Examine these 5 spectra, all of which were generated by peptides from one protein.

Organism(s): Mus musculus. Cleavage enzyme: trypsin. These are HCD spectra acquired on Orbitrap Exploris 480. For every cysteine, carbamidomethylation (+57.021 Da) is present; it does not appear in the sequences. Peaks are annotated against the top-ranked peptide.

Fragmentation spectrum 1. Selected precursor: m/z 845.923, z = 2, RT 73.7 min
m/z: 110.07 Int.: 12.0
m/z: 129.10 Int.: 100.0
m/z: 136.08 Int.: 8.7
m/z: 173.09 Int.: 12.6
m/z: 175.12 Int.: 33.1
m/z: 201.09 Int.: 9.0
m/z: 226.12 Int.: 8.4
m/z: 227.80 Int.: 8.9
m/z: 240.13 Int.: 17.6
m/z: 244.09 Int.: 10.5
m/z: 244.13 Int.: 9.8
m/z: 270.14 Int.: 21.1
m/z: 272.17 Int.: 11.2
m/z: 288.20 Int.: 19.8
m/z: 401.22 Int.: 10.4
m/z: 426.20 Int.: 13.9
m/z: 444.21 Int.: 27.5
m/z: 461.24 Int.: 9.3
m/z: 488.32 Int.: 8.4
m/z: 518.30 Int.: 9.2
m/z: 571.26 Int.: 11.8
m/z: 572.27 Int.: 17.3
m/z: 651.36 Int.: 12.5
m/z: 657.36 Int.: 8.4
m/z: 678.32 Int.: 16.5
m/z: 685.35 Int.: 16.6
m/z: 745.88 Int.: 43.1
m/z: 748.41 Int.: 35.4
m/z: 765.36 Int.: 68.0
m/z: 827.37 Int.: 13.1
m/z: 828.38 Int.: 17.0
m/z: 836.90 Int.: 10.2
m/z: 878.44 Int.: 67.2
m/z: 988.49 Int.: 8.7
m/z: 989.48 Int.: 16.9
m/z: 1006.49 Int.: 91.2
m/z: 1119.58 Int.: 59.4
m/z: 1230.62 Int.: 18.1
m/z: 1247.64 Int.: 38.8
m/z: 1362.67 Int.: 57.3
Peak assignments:
m/z 175.12: y1 +R
m/z 288.20: y2 +L
m/z 518.30: y4 +TE
m/z 678.32: y5 +C
m/z 765.36: y6 +S
m/z 878.44: y7 +L
m/z 1006.49: y8 +Q
m/z 1119.58: y9 +L
m/z 1247.64: y10 +Q
m/z 1362.67: y11 +D
m/z 745.88: y12(2+) +K
m/z 201.09: b2 +AE
m/z 444.21: b4 +KD
m/z 572.27: b5 +Q
m/z 685.35: b6 +L
m/z 988.49: y8-H2O
m/z 1230.62: y10-NH3
m/z 426.20: b4-H2O
m/z 173.09: a2
m/z 657.36: a6
m/z 244.09: int DQ
m/z 244.13: int KD
Assignment: AEKDQLQLSCTELR, very strong, 99%

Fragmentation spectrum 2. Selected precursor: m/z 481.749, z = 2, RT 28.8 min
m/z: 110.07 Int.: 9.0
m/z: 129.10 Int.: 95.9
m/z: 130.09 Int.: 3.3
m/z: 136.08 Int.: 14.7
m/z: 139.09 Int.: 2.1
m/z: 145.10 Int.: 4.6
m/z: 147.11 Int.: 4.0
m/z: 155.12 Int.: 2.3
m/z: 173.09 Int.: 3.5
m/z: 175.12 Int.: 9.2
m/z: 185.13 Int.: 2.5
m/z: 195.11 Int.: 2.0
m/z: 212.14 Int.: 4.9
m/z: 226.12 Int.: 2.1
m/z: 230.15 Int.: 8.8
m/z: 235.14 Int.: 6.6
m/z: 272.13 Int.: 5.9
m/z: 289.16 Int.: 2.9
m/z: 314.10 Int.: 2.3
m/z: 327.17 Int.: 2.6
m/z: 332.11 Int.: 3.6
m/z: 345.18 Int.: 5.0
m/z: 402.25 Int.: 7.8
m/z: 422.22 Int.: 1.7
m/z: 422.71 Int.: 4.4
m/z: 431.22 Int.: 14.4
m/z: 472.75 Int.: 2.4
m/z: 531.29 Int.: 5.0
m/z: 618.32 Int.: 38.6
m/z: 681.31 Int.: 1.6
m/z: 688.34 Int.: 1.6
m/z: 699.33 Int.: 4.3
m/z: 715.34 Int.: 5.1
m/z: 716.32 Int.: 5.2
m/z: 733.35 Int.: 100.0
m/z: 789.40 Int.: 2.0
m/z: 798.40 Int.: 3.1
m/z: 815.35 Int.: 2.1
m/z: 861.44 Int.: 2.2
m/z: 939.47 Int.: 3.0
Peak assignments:
m/z 175.12: y1 +R
m/z 289.16: y2 +N
m/z 402.25: y3 +I
m/z 531.29: y4 +E
m/z 618.32: y5 +S
m/z 733.35: y6 +D
m/z 861.44: y7 +K
m/z 431.22: y7(2+)
m/z 230.15: b2 +TK
m/z 345.18: b3 +D
m/z 272.13: y2-NH3
m/z 715.34: y6-H2O
m/z 716.32: y6-NH3
m/z 422.22: y7-H2O(2+)
m/z 422.71: y7-NH3(2+)
m/z 212.14: b2-H2O
m/z 327.17: b3-H2O
m/z 472.75: precursor-H2O(2+)
m/z 314.10: int DSE-H2O
m/z 332.11: int DSE
Assignment: TKDSEINR, very strong, 99%

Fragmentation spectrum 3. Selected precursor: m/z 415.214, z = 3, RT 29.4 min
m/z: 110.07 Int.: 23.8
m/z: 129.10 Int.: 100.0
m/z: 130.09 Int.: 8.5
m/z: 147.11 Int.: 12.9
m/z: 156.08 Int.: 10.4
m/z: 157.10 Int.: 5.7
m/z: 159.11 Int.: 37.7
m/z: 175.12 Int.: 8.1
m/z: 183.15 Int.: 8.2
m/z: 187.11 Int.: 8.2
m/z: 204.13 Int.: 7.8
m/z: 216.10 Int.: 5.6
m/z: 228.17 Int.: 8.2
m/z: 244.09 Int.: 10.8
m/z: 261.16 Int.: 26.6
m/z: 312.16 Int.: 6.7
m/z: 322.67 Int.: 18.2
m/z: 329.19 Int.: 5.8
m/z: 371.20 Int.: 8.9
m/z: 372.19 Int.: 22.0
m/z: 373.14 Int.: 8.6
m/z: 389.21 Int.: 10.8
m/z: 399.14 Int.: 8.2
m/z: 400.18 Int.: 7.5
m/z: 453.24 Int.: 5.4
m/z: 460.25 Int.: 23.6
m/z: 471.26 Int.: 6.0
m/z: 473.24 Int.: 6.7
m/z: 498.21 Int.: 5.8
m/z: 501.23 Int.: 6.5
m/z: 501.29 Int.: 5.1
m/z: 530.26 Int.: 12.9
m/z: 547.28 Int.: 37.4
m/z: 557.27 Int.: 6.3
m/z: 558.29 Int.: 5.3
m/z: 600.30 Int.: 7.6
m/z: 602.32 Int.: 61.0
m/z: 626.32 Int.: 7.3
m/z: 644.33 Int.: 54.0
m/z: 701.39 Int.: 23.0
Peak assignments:
m/z 147.11: y1 +K
m/z 204.13: y2 +G
m/z 261.16: y3 +G
m/z 389.21: y4 +Q
m/z 460.25: y5 +A
m/z 547.28: y6 +S
m/z 322.67: y7(2+) +P
m/z 228.17: b2 +VK
m/z 471.26: b4 +NE
m/z 600.30: b5 +E
m/z 129.10: y1-H2O
m/z 130.09: y1-NH3
m/z 187.11: y2-NH3
m/z 371.20: y4-H2O
m/z 372.19: y4-NH3
m/z 530.26: y6-NH3
m/z 626.32: y7-H2O
m/z 453.24: b4-H2O
m/z 216.10: int NE-CO
m/z 244.09: int NE
m/z 373.14: int NEE
m/z 501.23: int KNEE
Assignment: VKNEEPSAQGGK, very strong, 99%

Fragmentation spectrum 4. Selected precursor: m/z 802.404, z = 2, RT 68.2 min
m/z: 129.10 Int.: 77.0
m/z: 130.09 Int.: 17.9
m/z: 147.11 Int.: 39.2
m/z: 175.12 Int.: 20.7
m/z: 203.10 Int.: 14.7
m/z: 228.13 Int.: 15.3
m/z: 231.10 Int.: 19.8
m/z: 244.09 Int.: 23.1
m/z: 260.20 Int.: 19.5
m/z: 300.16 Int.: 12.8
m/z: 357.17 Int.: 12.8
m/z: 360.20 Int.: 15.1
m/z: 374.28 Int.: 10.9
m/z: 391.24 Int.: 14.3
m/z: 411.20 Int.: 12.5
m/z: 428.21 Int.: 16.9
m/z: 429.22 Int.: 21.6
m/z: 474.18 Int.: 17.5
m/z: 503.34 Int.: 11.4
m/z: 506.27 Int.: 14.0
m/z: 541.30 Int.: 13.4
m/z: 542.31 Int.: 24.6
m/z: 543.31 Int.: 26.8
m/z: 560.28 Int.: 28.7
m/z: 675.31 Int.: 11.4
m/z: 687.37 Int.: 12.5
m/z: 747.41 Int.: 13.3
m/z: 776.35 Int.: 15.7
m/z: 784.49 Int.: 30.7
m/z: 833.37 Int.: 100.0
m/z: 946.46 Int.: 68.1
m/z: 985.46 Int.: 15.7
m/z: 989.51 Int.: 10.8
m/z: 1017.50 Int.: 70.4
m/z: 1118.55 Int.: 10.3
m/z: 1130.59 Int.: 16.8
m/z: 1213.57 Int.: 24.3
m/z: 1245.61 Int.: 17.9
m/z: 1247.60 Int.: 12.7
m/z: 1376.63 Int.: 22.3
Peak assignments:
m/z 147.11: y1 +K
m/z 260.20: y2 +I
m/z 391.24: y3 +M
m/z 506.27: y4 +D
m/z 747.41: y7 +GAI
m/z 989.51: y9 +NQ
m/z 1118.55: y10 +E
m/z 1247.60: y11 +E
m/z 1376.63: y12 +E
m/z 985.46: b9
m/z 1213.57: b11 +ID
m/z 129.10: y1-H2O
m/z 130.09: y1-NH3
Assignment: KVEEENQGAIDMIK, very strong, 99%

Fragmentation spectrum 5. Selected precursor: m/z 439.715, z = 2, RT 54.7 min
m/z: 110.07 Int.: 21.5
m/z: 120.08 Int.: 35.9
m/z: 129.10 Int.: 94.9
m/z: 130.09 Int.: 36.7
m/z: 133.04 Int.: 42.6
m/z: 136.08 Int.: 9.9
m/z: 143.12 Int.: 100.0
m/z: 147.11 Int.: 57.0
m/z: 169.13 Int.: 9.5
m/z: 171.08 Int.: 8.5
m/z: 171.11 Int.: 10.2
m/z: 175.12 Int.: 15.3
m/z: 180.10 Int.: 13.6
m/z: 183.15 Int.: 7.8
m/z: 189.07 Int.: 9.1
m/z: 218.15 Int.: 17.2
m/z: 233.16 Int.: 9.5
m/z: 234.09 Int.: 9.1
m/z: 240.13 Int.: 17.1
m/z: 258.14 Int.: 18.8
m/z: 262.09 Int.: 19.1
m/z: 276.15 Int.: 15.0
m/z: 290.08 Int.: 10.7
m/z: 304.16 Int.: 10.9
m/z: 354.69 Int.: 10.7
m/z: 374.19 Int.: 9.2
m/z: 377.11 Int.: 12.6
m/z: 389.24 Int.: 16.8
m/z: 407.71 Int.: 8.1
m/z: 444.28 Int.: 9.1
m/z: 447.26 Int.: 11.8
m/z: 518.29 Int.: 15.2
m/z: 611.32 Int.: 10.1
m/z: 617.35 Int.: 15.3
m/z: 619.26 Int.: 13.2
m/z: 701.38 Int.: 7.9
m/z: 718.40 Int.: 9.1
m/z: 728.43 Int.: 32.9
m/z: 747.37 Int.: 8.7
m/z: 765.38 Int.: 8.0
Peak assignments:
m/z 147.11: y1 +K
m/z 276.15: y2 +E
m/z 389.24: y3 +L
m/z 617.35: y5 +DI
m/z 718.40: y6 +T
m/z 262.09: b2 +CT
m/z 377.11: b3 +D
m/z 129.10: y1-H2O
m/z 130.09: y1-NH3
m/z 258.14: y2-H2O
m/z 133.04: a1
m/z 234.09: a2
Assignment: CTDILEK, strong, 90%

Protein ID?
Cytospin-B (Specc1, Q5SXY1).

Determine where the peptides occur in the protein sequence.
TKDSEINR (178-185), VKNEEPSAQGGK (450-461), CTDILEK (469-475), KVEEENQGAIDMIK (496-509), AEKDQLQLSCTELR (589-602).

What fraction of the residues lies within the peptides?
55 of its 1067 residues (5%).